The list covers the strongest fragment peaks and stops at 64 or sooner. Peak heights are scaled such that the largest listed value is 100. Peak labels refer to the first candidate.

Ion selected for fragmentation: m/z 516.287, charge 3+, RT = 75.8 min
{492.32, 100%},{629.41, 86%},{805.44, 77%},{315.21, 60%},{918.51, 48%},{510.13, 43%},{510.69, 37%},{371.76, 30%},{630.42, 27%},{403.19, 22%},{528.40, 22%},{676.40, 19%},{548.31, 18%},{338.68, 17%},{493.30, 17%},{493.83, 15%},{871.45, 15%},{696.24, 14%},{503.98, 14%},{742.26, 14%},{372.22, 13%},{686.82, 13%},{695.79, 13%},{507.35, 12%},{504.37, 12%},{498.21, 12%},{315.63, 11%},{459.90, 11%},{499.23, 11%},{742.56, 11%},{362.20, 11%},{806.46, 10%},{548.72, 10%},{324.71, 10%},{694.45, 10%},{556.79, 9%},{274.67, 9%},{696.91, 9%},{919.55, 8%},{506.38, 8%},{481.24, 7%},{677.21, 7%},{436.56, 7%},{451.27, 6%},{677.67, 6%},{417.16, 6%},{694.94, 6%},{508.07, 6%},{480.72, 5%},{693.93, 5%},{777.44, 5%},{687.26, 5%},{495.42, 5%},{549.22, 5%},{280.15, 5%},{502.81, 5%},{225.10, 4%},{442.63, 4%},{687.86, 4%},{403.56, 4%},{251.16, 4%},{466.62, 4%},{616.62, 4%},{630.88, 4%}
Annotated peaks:
- 315.21: y5++
- 362.20: b1
- 371.76: y6++
- 459.90: b5++
- 492.32: y4
- 493.30: y4 iso1
- 510.69: p-H2O+++
- 528.40: b6++
- 548.31: b2
- 556.79: b7++
- 629.41: y5
- 676.40: b3
- 677.21: b3 iso1
- 686.82: b9++
- 742.56: y6
- 777.44: a4
- 805.44: b4
- 806.46: b4 iso1
- 871.45: y7
- 918.51: b5
- 919.55: b5 iso1
Putative peptide: (tmtpro)-GWQEIHGFLR [almost certain, 99%]
Mods: a TMTpro tag on the N-terminus; Molecular formula: C66[13C]7H108N18[15N]2O17; Share of listed intensity explained: 60%; Backbone bonds with an ion: 8 of 9; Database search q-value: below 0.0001; From protein: Uncharacterized protein (KY5_6372, A0A291QHV7); Organism: Streptomyces formicae; Measured neutral mass: 1545.839 Da; Stretches of unproven order: F8-L9

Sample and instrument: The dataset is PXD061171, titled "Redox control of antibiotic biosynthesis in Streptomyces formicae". The material is from Streptomyces formicae. Protease used: trypsin. The instrument was Orbitrap Eclipse, and the fragmentation method was CID. MS2 resolution: low (0.5 m/z tolerance).